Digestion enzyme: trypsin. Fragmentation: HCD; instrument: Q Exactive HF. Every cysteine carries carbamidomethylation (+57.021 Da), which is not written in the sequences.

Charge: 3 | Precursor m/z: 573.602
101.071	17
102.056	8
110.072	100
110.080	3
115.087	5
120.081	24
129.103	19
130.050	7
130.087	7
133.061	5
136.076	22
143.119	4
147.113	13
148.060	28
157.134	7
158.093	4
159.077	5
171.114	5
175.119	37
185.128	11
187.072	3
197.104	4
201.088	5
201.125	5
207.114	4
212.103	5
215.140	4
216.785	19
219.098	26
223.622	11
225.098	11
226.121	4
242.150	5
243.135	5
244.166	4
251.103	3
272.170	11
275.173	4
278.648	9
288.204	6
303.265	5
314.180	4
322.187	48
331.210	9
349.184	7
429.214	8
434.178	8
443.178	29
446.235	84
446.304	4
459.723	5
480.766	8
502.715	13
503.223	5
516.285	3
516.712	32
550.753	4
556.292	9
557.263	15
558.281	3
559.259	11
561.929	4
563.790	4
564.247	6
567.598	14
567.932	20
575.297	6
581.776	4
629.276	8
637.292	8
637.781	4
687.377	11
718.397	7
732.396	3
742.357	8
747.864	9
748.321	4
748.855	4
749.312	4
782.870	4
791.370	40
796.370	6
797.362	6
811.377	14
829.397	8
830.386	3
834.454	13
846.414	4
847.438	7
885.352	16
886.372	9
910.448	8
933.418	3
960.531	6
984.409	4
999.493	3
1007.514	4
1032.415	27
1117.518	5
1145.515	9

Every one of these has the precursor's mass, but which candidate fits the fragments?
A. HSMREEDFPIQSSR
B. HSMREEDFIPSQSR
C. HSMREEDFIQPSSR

C - HSMREEDFIQPSSR.

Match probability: 0.99
Interpreted peaks: Imm-H (110.072), y4 (446.235), y13^2 (791.370), y1 (175.119), b8^2 (516.712), b7^2 (443.178), b8 (1032.415), Imm-F (120.081), p-NH3^3 (567.932), Imm-Q (101.071), b7 (885.352), y5-NH3 (557.263), p-H2O^3 (567.598), y7 (834.454), y4^2 (223.622), y6 (687.377), b2 (225.098), y5-H2O (556.292), y12^2 (747.864), y5-H2O^2 (278.648), b9 (1145.515), b7-H2O^2 (434.178), Imm-E (102.056), y4-NH3 (429.214), b10^2 (637.292), y3 (349.184), b9-H2O^2 (564.247), internal IQ (242.150), y13-NH3^2 (782.870), a2 (197.104), y1-NH3 (158.093)